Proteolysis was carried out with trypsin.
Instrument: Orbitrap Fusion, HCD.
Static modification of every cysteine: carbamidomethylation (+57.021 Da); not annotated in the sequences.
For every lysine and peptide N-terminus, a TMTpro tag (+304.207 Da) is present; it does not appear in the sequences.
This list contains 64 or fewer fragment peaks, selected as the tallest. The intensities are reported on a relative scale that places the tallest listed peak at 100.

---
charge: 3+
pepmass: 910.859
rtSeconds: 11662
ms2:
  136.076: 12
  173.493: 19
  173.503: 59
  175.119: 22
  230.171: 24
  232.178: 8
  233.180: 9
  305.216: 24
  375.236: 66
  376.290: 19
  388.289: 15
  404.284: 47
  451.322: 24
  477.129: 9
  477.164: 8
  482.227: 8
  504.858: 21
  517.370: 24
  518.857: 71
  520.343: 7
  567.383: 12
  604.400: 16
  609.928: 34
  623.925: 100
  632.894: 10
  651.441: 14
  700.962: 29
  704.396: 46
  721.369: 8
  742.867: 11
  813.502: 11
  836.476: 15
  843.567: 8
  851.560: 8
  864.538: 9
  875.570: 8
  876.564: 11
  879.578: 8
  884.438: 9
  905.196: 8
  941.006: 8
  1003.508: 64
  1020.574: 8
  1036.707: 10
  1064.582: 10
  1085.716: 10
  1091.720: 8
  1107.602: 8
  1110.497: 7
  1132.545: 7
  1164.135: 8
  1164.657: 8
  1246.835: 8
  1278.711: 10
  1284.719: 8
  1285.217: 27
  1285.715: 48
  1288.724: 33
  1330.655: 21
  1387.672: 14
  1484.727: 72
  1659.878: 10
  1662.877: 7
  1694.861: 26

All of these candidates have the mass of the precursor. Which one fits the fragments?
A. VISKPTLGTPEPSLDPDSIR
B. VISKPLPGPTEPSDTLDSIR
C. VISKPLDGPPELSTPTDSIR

B; VISKPLPGPTEPSDTLDSIR. The number of matched b and y ions is 12 for A, 21 for B and 16 for C.

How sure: almost certain, 99%
Interpreted peaks:
| m/z | ion |
|---|---|
| 175.119 | y1 |
| 305.216 | intact tag |
| 375.236 | y3 |
| 376.290 | a1 |
| 404.284 | b1 |
| 482.227 | int(PGPTE) |
| 517.370 | b2 |
| 518.857 | b4++ |
| 520.343 | int(SK) |
| 567.383 | b5++ |
| 604.400 | b3 |
| 623.925 | b6++ |
| 700.962 | b8++ |
| 704.396 | y6 |
| 742.867 | y14++ |
| 864.538 | b11++ |
| 1003.508 | y9 |
| 1036.707 | b4 |
| 1107.602 | y18++ |
| 1132.545 | y10 |
| 1246.835 | b6 |
| 1330.655 | y12 |
| 1387.672 | y13 |
| 1484.727 | y14 |
| 1694.861 | y16 |